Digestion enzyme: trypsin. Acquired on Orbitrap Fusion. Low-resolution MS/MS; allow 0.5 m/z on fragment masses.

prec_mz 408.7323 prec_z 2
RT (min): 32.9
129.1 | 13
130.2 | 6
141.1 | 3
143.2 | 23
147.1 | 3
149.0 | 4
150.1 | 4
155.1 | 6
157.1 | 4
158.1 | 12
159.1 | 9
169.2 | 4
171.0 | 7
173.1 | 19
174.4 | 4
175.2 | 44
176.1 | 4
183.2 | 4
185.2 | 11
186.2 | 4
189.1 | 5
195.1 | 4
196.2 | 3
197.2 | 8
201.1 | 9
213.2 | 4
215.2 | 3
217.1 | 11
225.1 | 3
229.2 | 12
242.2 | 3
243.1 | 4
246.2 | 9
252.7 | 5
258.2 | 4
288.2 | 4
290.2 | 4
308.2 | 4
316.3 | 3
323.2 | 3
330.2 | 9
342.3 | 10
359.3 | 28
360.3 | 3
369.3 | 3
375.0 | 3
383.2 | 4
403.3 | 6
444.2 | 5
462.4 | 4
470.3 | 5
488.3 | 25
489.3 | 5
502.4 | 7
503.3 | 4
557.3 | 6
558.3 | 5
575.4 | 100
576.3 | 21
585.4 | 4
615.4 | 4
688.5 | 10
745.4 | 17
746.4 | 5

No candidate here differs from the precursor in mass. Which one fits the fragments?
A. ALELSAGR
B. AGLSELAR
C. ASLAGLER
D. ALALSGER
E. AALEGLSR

Candidate B, AGLSELAR.

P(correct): 0.99
Peak labels:
y5	575.4
y1	175.2
y3	359.3
y4	488.3
y5 13C	576.3
y7	745.4
b2	129.1
y2-NH3	229.2
y1-NH3	158.1
y6	688.5
y3-NH3	342.3
y2	246.2
y5-H2O	557.3
y4 13C	489.3
y7 13C	746.4
y4-H2O	470.3
b3	242.2
y3 13C	360.3